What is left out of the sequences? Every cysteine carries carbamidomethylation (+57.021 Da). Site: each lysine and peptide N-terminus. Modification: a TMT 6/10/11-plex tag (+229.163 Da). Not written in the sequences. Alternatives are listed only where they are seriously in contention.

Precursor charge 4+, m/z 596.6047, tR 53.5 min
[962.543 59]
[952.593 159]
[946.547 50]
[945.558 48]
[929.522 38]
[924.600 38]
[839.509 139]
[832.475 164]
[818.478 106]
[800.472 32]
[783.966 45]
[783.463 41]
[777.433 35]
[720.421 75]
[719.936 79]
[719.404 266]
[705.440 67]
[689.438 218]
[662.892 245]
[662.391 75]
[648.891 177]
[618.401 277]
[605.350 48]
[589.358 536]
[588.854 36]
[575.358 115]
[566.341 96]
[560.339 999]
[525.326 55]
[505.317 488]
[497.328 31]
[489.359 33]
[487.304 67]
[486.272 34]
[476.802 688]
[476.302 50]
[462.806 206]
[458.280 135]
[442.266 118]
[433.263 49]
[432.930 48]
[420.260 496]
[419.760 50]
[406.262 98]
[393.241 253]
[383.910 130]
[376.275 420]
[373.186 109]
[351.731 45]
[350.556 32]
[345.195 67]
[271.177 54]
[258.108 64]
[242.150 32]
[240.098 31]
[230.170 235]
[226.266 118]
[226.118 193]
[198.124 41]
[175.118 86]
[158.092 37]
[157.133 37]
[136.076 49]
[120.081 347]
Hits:
  DKHIPQFLQEALEK, secure, 99%
Mass error: +0.7 ppm | Bond coverage: 13 of 13 | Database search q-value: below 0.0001 | Protein match: General transcription factor 3C polypeptide 4 (GTF3C4, Q9UKN8) | Residues: 550-563 | Taxon: Homo sapiens
Fragment ions:
- 120.08: imm(F)
- 198.12: PQ-CO internal
- 226.12: PQ internal
- 230.17: tag ion
- 240.10: QE-H2O internal
- 242.15: LQ internal
- 258.11: QE internal
- 345.20: b(1)
- 350.56: b(5)+++
- 351.73: b(2)++
- 373.19: PQF internal
- 376.28: y(1)
- 393.24: b(6)+++
- 420.26: b(3)++
- 442.27: b(7)+++
- 476.80: b(4)++
- 486.27: IPQF internal
- 487.30: y(2)-H2O
- 505.32: y(2)
- 525.33: b(5)++
- 589.36: b(6)++
- 618.40: y(3)
- 662.89: b(7)++
- 689.44: y(4)
- 783.46: b(9)++
- 783.97: b(9)++ iso1
- 800.47: y(5)-H2O
- 818.48: y(5)
- 832.48: y(12)-H2O++
- 839.51: b(3)
- 924.60: a(4)
- 929.52: y(6)-NH3
- 946.55: y(6)
- 952.59: b(4)

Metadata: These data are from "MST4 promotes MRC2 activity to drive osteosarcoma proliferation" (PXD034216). Sample: Homo sapiens. Conditions of this sample: strain: SaOS-2; material: osteosarcoma cells; tmt mix: MST4 overexpression and empty vector control, three replicates each. The digestion used trypsin. Recorded with HCD fragmentation (instrument: Orbitrap Fusion).